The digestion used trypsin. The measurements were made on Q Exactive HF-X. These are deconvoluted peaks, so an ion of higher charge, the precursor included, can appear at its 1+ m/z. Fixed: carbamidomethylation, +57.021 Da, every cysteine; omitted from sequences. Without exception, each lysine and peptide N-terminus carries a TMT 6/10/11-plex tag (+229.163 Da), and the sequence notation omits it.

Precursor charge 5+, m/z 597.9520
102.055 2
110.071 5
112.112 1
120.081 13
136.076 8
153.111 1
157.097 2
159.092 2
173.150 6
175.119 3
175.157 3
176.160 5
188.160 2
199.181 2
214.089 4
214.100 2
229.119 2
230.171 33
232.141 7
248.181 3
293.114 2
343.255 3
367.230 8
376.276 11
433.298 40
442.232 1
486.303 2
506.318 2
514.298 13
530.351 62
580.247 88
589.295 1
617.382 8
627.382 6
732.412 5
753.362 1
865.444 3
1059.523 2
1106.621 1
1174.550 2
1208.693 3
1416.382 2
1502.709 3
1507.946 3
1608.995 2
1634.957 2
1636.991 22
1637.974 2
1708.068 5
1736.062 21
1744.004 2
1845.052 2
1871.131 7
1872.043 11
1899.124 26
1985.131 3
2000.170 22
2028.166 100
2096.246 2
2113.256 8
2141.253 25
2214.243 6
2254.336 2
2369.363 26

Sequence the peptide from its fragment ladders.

A precursor at m/z 597.9520 with charge 5+ means a neutral mass of 2984.724 Da.

y ladder (C-terminus first), start = water + proton (19.018):
y1 376.276: +357.258 = K(+229.16)
y2 433.298: +57.022 = G
y3 530.351: +97.053 = P
y4 617.382: +87.031 = S
y5 732.412: +115.030 = D
Beyond the last y ion, up to the whole peptide (MH+): 2253.32 = residues left unassigned

b fragments, read from the N-terminus, starting with one proton (1.007):
b1 343.255: +342.248 = L/I with the terminal +229.16
b2 506.318: +163.063 = Y
b 1507.946: +1001.628 = residues left unassigned
b 1636.991: +129.045 = E
b 1736.062: +99.071 = V
b 1899.124: +163.062 = Y
b 2028.166: +129.042 = E
b 2141.253: +113.087 = L/I
b 2254.336: +113.083 = L/I
b 2369.363: +115.027 = D

Reading, N- to C-terminus: LY[gap 1001.628]EVYELLDSPGK (unresolved stretches are given as masses). L = Leu or Ile.

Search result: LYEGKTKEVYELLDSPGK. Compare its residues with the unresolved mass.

The gap of 1001.628 is EGK[+229.1629]TK[+229.1629], calculated 1001.628.
The whole peptide comes to 2984.725 Da, against 2984.724 measured.

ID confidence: 0.99
Peak labels:
376.276 y1
433.298 y2
530.351 y3
617.382 y4
732.412 y5
343.255 b1
506.318 b2
1507.946 b7
1636.991 b8
1736.062 b9
1899.124 b10
2028.166 b11
2141.253 b12
2254.336 b13
2369.363 b14
1608.995 a8
1708.068 a9
1871.131 a10
2000.170 a11
2113.256 a12
229.119 int(EV)
293.114 int(YE)
102.055 imm(E)
136.076 imm(Y)
230.171 whole tag